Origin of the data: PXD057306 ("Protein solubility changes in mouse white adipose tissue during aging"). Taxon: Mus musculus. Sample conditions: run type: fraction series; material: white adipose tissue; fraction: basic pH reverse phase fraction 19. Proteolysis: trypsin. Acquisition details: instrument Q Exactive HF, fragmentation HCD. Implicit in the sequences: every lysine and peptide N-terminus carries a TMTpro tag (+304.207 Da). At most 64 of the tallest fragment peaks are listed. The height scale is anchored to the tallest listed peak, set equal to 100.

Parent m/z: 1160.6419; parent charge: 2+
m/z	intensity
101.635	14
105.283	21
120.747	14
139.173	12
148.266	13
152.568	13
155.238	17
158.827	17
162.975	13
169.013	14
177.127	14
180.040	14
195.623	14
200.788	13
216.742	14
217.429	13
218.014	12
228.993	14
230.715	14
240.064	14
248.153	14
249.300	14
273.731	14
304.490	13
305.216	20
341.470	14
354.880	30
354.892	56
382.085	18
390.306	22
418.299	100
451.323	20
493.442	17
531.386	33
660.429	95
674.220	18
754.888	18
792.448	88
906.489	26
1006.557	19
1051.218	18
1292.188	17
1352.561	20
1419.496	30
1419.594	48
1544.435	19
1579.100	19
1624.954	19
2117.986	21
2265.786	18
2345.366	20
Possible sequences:
- LLEPEDVDVVNPDEK isolated at M+1, 0.75
Assigned peaks:
| m/z | ion |
|---|---|
| 305.216 | tag ion |
| 390.306 | a1 |
| 418.299 | b1 |
| 451.323 | y1 |
| 531.386 | b2 |
| 660.429 | b3 |
| 792.448 | y4 |
| 906.489 | y5 |